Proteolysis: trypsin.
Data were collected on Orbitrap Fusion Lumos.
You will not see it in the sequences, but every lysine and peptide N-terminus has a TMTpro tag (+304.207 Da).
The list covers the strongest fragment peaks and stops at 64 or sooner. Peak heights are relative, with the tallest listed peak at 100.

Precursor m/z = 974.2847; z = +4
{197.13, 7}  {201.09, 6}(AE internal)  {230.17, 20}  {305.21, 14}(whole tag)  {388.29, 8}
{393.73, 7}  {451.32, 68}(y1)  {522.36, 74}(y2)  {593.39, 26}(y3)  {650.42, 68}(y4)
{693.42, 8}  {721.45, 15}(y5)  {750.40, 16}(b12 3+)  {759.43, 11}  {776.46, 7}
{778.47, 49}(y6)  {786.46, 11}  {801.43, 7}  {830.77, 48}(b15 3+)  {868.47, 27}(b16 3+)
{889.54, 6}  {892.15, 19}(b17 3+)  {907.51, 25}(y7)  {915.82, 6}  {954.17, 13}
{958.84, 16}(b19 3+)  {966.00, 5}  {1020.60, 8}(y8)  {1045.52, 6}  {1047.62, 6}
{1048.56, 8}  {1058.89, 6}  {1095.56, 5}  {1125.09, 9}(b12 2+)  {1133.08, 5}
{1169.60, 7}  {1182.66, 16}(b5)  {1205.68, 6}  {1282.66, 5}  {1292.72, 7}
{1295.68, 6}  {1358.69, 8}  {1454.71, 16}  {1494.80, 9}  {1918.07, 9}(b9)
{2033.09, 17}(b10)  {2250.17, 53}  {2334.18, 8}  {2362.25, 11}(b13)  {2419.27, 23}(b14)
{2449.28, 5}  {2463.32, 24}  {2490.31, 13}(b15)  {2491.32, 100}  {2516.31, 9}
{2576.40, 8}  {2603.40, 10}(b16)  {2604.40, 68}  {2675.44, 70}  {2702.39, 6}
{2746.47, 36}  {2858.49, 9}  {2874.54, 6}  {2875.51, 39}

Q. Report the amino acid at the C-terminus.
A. The residue is lysine (K).

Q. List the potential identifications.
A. NKSEDSTKDDTDLGALAAEIEGAGAAK [secure]

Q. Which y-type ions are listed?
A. y1, y2, y3, y4, y5, y6, y7 and y8.

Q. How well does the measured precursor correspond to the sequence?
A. m/z calculated: 974.2826. Resulting error: +2.2 ppm.